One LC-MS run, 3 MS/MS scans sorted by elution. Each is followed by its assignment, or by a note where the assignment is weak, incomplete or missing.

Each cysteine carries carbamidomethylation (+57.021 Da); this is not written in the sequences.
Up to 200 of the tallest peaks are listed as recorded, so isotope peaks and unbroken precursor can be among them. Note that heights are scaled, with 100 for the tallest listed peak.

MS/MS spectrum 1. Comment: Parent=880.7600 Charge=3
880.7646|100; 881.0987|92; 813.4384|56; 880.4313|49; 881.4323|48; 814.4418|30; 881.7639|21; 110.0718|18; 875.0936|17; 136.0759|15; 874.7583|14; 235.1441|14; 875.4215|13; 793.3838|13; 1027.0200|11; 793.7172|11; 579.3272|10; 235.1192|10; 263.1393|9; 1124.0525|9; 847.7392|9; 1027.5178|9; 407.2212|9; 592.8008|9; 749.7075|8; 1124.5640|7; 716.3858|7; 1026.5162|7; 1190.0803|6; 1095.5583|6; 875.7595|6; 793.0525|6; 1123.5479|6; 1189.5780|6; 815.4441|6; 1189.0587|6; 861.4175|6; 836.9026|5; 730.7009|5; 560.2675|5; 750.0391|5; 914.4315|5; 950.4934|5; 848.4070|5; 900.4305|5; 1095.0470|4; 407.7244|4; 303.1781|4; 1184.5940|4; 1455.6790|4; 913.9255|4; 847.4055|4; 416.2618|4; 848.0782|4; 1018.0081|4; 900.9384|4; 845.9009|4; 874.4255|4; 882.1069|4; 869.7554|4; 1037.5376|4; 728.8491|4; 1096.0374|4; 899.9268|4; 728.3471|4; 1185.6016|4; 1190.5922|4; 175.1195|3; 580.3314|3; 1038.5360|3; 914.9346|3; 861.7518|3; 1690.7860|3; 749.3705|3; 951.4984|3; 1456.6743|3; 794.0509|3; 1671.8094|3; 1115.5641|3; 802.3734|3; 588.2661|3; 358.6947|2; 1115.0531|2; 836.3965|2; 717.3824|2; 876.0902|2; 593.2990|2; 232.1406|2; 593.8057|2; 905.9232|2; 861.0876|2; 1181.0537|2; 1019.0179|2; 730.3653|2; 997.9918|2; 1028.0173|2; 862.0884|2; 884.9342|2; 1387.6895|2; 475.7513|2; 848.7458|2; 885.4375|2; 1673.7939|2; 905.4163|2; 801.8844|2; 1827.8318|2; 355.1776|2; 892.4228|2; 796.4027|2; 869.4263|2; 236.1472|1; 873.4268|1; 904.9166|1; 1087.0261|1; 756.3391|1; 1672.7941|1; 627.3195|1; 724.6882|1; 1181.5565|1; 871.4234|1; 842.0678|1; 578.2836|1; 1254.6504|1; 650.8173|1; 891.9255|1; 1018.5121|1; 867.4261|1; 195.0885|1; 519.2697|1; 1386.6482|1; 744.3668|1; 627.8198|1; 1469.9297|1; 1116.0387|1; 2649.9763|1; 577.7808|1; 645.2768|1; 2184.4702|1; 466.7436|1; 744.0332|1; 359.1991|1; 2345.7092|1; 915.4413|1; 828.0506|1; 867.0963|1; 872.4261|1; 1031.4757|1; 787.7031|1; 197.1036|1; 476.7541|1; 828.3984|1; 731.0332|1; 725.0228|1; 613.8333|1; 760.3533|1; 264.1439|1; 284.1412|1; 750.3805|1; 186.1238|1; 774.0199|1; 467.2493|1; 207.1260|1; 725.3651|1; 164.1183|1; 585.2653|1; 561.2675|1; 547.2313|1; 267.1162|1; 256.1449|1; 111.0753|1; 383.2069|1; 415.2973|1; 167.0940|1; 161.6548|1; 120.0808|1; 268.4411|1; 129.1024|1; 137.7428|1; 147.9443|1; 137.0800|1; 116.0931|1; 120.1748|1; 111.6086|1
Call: VYMGHGGK[+42.0106]PWVSDFSHPHYLAGR
How sure: weak, 60%
Runners-up: [+42.0106]-VYMGHGGKPWVSDFSHPHYLAGR (very weak, 35%)
Fragment ions for the first candidate:
- y1, 175.1195
- y2, 232.1406
- y3, 303.1781
- y4, 416.2618
- y5, 579.3272
- y6, 716.3858
- y6(2+), 358.6947
- y7, 813.4384
- y7(2+), 407.2212
- y8, 950.4934
- y8(2+), 475.7513
- y9, 1037.5376
- y9(2+), 519.2697
- y10, 1184.5940
- y10(2+), 592.8008
- y12, 1386.6482
- y14, 1671.8094
- y14(2+), 836.3965
- y15(2+), 884.9342
- y18(2+), 1027.0200
- y21(2+), 1189.5780
- y22(3+), 847.7392
- b2, 263.1393
- b5, 588.2661
- b6, 645.2768
- b10(2+), 578.2836
- b13(2+), 728.8491
- b14(2+), 802.3734
- b15, 1690.7860
- b15(2+), 845.9009
- b16, 1827.8318
- b18(2+), 1031.4757
- y7-17, 796.4027
- y18-18(2+), 1018.0081
- y19-17(2+), 1087.0261
- y20-18(2+), 1115.0531
- y21-17(2+), 1181.0537
- b14-18(2+), 793.3838
- a2, 235.1441
- a5, 560.2675
- p-18(3+), 874.7583
- p(3+), 880.7646
- int(GH-28), 167.0940
- int(GH), 195.0885
- int(HP-28), 207.1260
- int(HP), 235.1192
- int(PW-28), 256.1449
- int(PW), 284.1412
- int(PWV), 383.2069
- int(PWVSD), 585.2653
- immonium H, 110.0718
- immonium F, 120.0808
- immonium Y, 136.0759
- immonium H 13C, 111.0753
- immonium Y 13C, 137.0800
- a2 13C, 236.1472
- b2 13C, 264.1439
- y6(2+) 13C, 359.1991
- y7(2+) 13C, 407.7244
- a5 13C, 561.2675
- y5 13C, 580.3314
- y10(2+) 13C, 593.2990
- y10(2+) 13C2, 593.8057
- y6 13C, 717.3824
- y7 13C, 814.4418
- y7 13C2, 815.4441
- y22(3+) 13C, 848.0782
- y22(3+) 13C2, 848.4070
- y22(3+) 13C3, 848.7458
- p-18(3+) 13C, 875.0936
- p-18(3+) 13C2, 875.4215
- p-18(3+) 13C3, 875.7595
- p(3+) 13C, 881.0987
- p(3+) 13C2, 881.4323
- p(3+) 13C3, 881.7639
- y15(2+) 13C, 885.4375
- y8 13C, 951.4984
- y18-18(2+) 13C, 1018.5121
- y18-18(2+) 13C2, 1019.0179
- y18(2+) 13C, 1027.5178
- y18(2+) 13C2, 1028.0173
- y9 13C, 1038.5360
- y20-18(2+) 13C, 1115.5641
- y21-17(2+) 13C, 1181.5565
- y10 13C, 1185.6016
- y21(2+) 13C, 1190.0803
- y21(2+) 13C2, 1190.5922

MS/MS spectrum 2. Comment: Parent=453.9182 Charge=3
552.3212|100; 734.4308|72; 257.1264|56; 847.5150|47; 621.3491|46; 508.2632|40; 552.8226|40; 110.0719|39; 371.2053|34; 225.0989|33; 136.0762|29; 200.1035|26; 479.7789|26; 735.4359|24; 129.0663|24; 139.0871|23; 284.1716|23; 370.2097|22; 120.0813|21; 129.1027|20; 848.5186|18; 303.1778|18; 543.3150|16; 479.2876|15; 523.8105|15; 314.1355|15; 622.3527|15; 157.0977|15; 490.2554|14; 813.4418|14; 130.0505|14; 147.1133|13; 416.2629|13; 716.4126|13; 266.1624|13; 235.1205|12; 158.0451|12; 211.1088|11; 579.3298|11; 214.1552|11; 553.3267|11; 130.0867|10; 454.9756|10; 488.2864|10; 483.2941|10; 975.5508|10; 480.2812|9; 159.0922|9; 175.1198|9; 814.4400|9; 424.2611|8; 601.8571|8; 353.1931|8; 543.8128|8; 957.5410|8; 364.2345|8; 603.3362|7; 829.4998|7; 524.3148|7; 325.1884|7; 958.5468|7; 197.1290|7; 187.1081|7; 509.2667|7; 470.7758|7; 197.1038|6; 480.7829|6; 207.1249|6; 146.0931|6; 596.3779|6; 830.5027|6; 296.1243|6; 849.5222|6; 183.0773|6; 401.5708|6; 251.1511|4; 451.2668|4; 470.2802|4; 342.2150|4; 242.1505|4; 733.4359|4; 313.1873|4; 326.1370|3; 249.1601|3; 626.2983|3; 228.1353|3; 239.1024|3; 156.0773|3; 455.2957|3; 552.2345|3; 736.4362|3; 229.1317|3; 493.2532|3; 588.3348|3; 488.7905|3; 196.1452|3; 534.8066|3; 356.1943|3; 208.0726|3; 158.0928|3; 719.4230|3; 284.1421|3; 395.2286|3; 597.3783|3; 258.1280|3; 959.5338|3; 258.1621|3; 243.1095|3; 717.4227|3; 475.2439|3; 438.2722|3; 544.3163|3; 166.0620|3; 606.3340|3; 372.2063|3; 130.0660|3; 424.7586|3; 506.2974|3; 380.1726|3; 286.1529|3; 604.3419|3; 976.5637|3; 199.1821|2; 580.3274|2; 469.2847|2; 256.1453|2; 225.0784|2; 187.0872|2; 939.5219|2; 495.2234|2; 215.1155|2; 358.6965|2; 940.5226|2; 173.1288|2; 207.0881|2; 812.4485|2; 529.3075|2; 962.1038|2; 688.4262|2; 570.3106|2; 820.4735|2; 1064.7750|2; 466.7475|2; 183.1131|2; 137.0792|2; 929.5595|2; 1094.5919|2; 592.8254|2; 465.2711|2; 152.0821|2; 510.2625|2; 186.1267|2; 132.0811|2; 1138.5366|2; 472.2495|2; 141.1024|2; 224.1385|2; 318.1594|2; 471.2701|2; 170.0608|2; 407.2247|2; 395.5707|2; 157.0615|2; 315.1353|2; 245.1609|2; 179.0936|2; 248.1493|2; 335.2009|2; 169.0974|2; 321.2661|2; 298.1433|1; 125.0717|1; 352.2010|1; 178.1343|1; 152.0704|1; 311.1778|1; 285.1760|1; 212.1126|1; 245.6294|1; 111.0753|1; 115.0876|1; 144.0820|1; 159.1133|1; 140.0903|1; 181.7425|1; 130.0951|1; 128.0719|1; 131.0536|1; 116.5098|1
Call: [+42.0106]-DVGAQILLHSHK
How sure: very strong, 99%
Residues whose order the peaks leave open: none
Fragment ions:
- y1, 147.1133
- y2, 284.1716
- y3, 371.2053
- y4, 508.2632
- y5, 621.3491
- y5(2+), 311.1778
- y6, 734.4308
- y7, 847.5150
- y7(2+), 424.2611
- y8(2+), 488.2864
- y9(2+), 523.8105
- y10(2+), 552.3212
- y11(2+), 601.8571
- y11(3+), 401.5708
- b1, 158.0451
- b3, 314.1355
- y1-18, 129.1027
- y1-17, 130.0867
- y2-18, 266.1624
- y3-18, 353.1931
- y4-18, 490.2554
- y4-18(2+), 245.6294
- y5-18, 603.3362
- y7-18, 829.4998
- y8-18(2+), 479.2876
- y8-17(2+), 479.7789
- y10-18(2+), 543.3150
- b2-18, 239.1024
- b3-18, 296.1243
- b5-18, 495.2234
- a1, 130.0505
- int(GA), 129.0663
- int(VG), 157.0977
- int(HS-28), 197.1038
- int(AQ), 200.1035
- int(HS-18), 207.0881
- int(QI-28), 214.1552
- int(HS), 225.0989
- int(VGA), 228.1353
- int(QI), 242.1505
- int(LH), 251.1511
- int(GAQ), 257.1264
- int(AQI), 313.1873
- int(VGAQ), 356.1943
- int(LLH), 364.2345
- int(GAQI), 370.2097
- int(LLHS), 451.2668
- int(LHSH), 475.2439
- immonium H, 110.0719
- immonium H 13C, 111.0753
- int(GAQ) 13C, 258.1280
- y2 13C, 285.1760
- y3 13C, 372.2063
- y7(2+) 13C, 424.7586
- y8-17(2+) 13C, 480.2812
- y8-17(2+) 13C2, 480.7829
- y8(2+) 13C, 488.7905
- y4 13C, 509.2667
- y9(2+) 13C, 524.3148
- y10-18(2+) 13C, 543.8128
- y10-18(2+) 13C2, 544.3163
- y10(2+) 13C, 552.8226
- y10(2+) 13C2, 553.3267
- y5-18 13C, 604.3419
- y5 13C, 622.3527
- y6 13C, 735.4359
- y6 13C2, 736.4362
- y7-18 13C, 830.5027
- y7 13C, 848.5186
- y7 13C2, 849.5222

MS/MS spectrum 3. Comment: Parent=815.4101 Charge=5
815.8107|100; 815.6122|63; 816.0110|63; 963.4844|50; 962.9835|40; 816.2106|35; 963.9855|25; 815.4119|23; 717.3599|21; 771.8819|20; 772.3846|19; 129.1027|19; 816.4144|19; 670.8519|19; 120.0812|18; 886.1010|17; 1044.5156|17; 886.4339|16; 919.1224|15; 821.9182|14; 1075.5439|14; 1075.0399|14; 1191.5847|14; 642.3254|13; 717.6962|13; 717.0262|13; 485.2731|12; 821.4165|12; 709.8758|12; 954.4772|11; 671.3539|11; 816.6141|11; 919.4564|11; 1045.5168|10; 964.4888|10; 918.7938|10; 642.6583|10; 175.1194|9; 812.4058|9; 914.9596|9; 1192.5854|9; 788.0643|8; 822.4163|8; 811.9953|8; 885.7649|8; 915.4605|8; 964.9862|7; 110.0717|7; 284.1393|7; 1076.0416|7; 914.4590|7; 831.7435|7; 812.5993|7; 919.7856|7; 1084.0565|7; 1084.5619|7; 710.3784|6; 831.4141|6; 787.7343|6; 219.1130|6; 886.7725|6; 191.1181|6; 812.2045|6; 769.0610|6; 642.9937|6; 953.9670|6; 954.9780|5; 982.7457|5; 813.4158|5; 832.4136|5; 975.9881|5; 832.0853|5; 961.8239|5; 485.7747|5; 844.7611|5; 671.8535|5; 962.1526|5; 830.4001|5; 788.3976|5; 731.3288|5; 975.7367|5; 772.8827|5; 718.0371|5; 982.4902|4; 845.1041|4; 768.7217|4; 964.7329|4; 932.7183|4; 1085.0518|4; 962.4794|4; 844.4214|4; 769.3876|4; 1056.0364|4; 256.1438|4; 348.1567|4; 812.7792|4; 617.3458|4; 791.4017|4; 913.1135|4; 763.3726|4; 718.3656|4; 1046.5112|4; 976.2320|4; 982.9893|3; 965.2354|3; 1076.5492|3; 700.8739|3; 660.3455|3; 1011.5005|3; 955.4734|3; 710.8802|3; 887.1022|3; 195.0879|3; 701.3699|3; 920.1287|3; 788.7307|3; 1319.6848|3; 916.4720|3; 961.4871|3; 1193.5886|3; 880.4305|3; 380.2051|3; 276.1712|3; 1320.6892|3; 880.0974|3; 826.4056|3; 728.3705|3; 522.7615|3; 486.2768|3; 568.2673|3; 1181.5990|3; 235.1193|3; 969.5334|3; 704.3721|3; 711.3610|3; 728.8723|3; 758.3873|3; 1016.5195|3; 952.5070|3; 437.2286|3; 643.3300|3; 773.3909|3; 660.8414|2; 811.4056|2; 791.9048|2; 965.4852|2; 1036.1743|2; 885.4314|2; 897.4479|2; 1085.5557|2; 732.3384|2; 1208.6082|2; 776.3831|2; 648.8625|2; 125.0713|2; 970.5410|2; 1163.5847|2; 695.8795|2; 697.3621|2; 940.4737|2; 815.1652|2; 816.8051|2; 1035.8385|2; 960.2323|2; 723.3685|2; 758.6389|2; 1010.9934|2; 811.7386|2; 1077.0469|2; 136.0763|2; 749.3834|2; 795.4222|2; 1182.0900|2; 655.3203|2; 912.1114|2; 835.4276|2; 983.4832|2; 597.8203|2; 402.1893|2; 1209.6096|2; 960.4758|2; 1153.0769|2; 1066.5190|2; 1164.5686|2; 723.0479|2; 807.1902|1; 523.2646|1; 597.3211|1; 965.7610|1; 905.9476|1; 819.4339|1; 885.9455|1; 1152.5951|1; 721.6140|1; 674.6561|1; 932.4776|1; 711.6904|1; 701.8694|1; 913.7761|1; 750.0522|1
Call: FAELRSPNEFKVYMGHGGKPWVSDFSHPHYLAGRR
How sure: very strong, 99%
Residues whose order the peaks leave open: F1-A2, L4-R5, P7-E9, S26-H27, P28-R34
Fragment ions:
- y1, 175.1194
- y8, 969.5334
- y8(2+), 485.2731
- y10(2+), 597.3211
- y11(2+), 670.8519
- y12(2+), 728.3705
- y13(2+), 771.8819
- y14(2+), 821.4165
- y15(2+), 914.4590
- y16(2+), 962.9835
- y16(3+), 642.3254
- y19(2+), 1084.0565
- y19(3+), 723.0479
- y20(2+), 1152.5951
- y20(3+), 768.7217
- y21(3+), 787.7343
- y22(3+), 831.4141
- y23(3+), 885.7649
- y24(3+), 918.7938
- y25(3+), 961.4871
- b2, 219.1130
- b3, 348.1567
- b5, 617.3458
- b6, 704.3721
- b9, 1044.5156
- b9(2+), 522.7615
- b10, 1191.5847
- b11, 1319.6848
- b11(2+), 660.3455
- b12(2+), 709.8758
- b13(2+), 791.4017
- b15(2+), 885.4314
- b16(2+), 953.9670
- b17(2+), 982.4902
- b17(3+), 655.3203
- b18(2+), 1010.9934
- b19(2+), 1075.0399
- b19(3+), 717.0262
- b20(3+), 749.3834
- b21(3+), 811.4056
- b22(3+), 844.4214
- y8-17, 952.5070
- y13-17(2+), 763.3726
- y14-18(2+), 812.4058
- y15-17(2+), 905.9476
- y16-17(2+), 954.4772
- b8-18, 897.4479
- b12-18(2+), 700.8739
- b19-17(2+), 1066.5190
- a2, 191.1181
- a9, 1016.5195
- a10, 1163.5847
- p-17(5+), 811.9953
- p(5+), 815.4119
- int(GH), 195.0879
- int(HP), 235.1193
- int(PW-28), 256.1438
- int(FK), 276.1712
- int(PW), 284.1393
- int(HGGK), 380.2051
- int(PWVSDF), 732.3384
- immonium H, 110.0717
- immonium F, 120.0812
- immonium Y, 136.0763
- y8(2+) 13C, 485.7747
- y8(2+) 13C2, 486.2768
- b9(2+) 13C, 523.2646
- y16(3+) 13C, 642.6583
- y16(3+) 13C2, 642.9937
- y16(3+) 13C3, 643.3300
- b11(2+) 13C, 660.8414
- y11(2+) 13C, 671.3539
- y11(2+) 13C2, 671.8535
- b12-18(2+) 13C, 701.3699
- b12-18(2+) 13C2, 701.8694
- b12(2+) 13C, 710.3784
- b12(2+) 13C2, 710.8802
- b19(3+) 13C, 717.3599
- b19(3+) 13C2, 717.6962
- b19(3+) 13C3, 718.0371
- y12(2+) 13C, 728.8723
- y20(3+) 13C, 769.0610
- y13(2+) 13C, 772.3846
- y13(2+) 13C2, 772.8827
- y13(2+) 13C3, 773.3909
- y21(3+) 13C, 788.0643
- y21(3+) 13C2, 788.3976
- y21(3+) 13C3, 788.7307
- b13(2+) 13C, 791.9048
- b21(3+) 13C, 811.7386
- p(5+) 13C, 815.6122
- p(5+) 13C2, 815.8107
- p(5+) 13C3, 816.0110
- y14(2+) 13C, 821.9182
- y14(2+) 13C2, 822.4163
- y22(3+) 13C, 831.7435
- y22(3+) 13C2, 832.0853
- y22(3+) 13C3, 832.4136
- b22(3+) 13C, 844.7611
- y23(3+) 13C, 886.1010
- y23(3+) 13C2, 886.4339
- y23(3+) 13C3, 886.7725
- y15(2+) 13C, 914.9596
- y15(2+) 13C2, 915.4605
- y24(3+) 13C, 919.1224
- y24(3+) 13C2, 919.4564
- y24(3+) 13C3, 919.7856
- y16-17(2+) 13C, 954.9780
- y16-17(2+) 13C2, 955.4734
- y25(3+) 13C, 961.8239
- y25(3+) 13C2, 962.1526
- y25(3+) 13C3, 962.4794
- y16(2+) 13C, 963.4844
- y16(2+) 13C2, 963.9855
- y16(2+) 13C3, 964.4888
- y8 13C, 970.5410
- b17(2+) 13C, 982.9893
- b17(2+) 13C2, 983.4832
- b18(2+) 13C, 1011.5005
- b9 13C, 1045.5168
- b9 13C2, 1046.5112
- b19(2+) 13C, 1075.5439
- b19(2+) 13C2, 1076.0416
- b19(2+) 13C3, 1076.5492
- y19(2+) 13C, 1084.5619
- b10 13C, 1192.5854
- b10 13C2, 1193.5886
- b11 13C, 1320.6892

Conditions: The sample derives from Homo sapiens. Cleavage enzyme: trypsin. Precursors were fragmented using HCD.